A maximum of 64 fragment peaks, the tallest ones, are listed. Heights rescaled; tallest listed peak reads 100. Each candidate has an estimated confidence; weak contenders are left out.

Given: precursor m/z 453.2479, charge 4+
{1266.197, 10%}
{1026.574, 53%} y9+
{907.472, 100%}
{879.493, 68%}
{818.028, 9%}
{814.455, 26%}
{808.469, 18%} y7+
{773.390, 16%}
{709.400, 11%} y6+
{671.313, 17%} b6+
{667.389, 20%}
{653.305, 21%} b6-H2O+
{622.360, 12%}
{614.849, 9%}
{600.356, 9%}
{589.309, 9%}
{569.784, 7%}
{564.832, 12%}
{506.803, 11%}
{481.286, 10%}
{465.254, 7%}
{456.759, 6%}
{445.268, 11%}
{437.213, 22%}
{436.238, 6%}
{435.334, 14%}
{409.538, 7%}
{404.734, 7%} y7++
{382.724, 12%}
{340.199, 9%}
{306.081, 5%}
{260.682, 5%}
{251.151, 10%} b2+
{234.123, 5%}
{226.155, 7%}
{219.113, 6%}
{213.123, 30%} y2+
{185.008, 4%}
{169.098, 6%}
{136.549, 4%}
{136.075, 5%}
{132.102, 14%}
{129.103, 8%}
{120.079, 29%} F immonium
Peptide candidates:
- LHFEGSLFAVDRPKPP (prob. 90%)
Calculated monoisotopic mass: 1808.9574 Da; Mass error: +2.8 ppm; Share of listed intensity explained: 29%; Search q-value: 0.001; From protein: Natural cytotoxicity triggering receptor 1 (NCR1, O76036); Residues whose order the peaks leave open: L1-H2, F3-S6, F8-A9, D11-K14

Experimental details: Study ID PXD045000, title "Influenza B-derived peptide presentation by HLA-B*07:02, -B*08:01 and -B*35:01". The sample originates from Homo sapiens. Sample details: strain: C1R.B*07:02; material: B-lymphoblastoid cells; genotype: transfected with HLA-B*07:02; treatment: uninfected; extract: HLA class I peptides immunopurified with W6/32 antibody; fraction: pool 5. The analysis was done without digesting the sample with a protease. Tandem mass spectra were obtained on Q Exactive.